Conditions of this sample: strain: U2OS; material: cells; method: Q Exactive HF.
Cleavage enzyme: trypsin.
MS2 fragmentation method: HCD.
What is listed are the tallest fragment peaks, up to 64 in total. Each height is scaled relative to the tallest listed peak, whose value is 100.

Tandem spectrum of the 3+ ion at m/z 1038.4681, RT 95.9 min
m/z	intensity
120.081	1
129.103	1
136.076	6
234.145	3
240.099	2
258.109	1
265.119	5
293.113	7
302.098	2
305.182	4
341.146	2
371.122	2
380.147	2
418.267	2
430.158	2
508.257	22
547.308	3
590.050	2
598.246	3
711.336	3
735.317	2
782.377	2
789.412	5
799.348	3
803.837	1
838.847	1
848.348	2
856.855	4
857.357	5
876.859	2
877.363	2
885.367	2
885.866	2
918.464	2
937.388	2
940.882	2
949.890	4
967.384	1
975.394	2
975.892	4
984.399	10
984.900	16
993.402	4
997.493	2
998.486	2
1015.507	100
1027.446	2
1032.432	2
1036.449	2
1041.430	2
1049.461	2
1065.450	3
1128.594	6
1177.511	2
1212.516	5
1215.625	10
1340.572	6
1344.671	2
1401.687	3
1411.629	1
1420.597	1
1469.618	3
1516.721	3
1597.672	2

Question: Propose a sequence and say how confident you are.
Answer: YESFC[Carbamidomethyl]LHQFQEQDGESIPENQELASK
Est. probability: 0.99

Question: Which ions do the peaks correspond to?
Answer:
  120.081 imm(F)
  129.103 y1-H2O
  136.076 imm(Y)
  234.145 y2
  240.099 int. QE-H2O
  258.109 int. QE
  265.119 a2
  293.113 b2
  302.098 int. DGE
  305.182 y3
  341.146 int. PEN
  380.147 b3
  418.267 y4
  430.158 int. EQDG
  508.257 y9(2+)
  547.308 y5
  598.246 b9-NH3(2+)
  711.336 int. PENQEL
  735.317 b11(2+)
  789.412 y7
  799.348 b12(2+)
  848.348 b13-NH3(2+)
  856.855 b13(2+)
  857.357 b13(2+) iso1
  876.859 b14-NH3(2+)
  877.363 b14-NH3(2+) iso1
  885.367 b14(2+)
  885.866 b14(2+) iso1
  918.464 y8
  937.388 b7
  940.882 b15-H2O(2+)
  949.890 b15(2+)
  984.399 b16-H2O(2+)
  984.900 b16-NH3(2+)
  993.402 b16(2+)
  997.493 y9-H2O
  998.486 y9-NH3
  1015.507 y9
  1041.430 b17-NH3(2+)
  1065.450 b8
  1128.594 y10
  1212.516 b9
  1215.625 y11
  1340.572 b10
  1344.671 y12
  1401.687 y13
  1469.618 b11
  1516.721 y14
  1597.672 b12